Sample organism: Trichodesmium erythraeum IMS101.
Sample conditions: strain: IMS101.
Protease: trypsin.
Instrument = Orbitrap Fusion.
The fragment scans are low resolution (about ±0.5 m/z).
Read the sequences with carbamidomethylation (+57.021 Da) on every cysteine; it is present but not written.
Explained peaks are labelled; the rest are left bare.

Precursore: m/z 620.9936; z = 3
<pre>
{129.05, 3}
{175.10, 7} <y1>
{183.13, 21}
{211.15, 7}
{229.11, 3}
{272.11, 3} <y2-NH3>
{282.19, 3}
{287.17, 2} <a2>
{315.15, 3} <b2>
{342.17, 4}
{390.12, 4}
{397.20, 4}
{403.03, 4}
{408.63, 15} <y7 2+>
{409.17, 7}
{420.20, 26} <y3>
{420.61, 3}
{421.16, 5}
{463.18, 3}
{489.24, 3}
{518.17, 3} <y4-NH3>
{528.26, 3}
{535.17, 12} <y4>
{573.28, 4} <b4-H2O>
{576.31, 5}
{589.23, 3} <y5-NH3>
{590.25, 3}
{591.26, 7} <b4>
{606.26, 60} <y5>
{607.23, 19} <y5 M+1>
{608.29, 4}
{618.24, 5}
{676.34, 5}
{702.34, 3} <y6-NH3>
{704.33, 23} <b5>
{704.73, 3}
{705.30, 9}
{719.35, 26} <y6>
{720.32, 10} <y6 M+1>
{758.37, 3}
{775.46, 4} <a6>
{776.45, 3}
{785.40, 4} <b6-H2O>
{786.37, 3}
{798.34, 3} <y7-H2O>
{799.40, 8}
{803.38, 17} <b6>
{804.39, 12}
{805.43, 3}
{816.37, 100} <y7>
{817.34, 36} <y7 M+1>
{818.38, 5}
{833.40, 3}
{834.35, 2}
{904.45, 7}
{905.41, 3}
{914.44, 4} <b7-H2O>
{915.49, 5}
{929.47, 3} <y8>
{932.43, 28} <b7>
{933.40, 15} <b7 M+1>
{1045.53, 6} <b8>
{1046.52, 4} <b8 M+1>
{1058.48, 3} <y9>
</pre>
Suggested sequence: KWFELVEIPIADMNR (prob. 0.99)
Modifications: none | Elemental formula: C86H133N21O23S | Calculated mass: 1859.9604 Da | From protein: Substrate-binding region of ABC-type glycine betaine transport system (Tery_1458, Q115S6) | Position in protein: 282-296 | Taxon: Trichodesmium erythraeum | Measured neutral mass: 1859.959 Da | Order not fixed by the main ion series: K1-W2, F3-E4, M13-N14